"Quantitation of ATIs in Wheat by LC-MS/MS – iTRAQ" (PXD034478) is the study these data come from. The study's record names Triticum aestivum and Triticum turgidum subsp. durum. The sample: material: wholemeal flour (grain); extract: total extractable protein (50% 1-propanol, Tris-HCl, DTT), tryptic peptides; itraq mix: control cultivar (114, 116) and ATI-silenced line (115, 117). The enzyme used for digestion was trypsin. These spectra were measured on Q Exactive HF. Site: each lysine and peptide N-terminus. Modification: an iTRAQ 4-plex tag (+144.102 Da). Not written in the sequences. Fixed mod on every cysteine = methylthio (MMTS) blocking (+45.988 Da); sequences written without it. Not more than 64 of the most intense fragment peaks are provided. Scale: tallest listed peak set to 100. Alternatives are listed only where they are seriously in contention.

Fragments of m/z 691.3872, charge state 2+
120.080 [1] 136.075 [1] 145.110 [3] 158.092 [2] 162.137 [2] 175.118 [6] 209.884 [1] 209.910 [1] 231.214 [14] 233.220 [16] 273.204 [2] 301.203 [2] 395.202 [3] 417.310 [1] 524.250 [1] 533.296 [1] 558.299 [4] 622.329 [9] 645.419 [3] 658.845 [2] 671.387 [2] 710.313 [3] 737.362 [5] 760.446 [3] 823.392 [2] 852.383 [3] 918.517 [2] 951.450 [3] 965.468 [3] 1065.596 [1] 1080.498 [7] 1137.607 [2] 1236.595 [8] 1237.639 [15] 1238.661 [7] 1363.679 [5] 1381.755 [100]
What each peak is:
120.080: immonium F
145.110: tag ion
158.092: y1-NH3
175.118: y1
417.310: b1
533.296: b7++
622.329: y6
645.419: b3
737.362: y7
760.446: b4
852.383: y8
918.517: b6
965.468: y9
1065.596: b7
Plausible peptides:
1) KIDDSAFAAR (0.99)
PTMs: only the fixed ones | Calculated mass: 1380.7605 Da | Precursor mass error: -0.5 ppm | Explained intensity: 18% | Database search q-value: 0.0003 | Residues the ladder does not order: S5-A6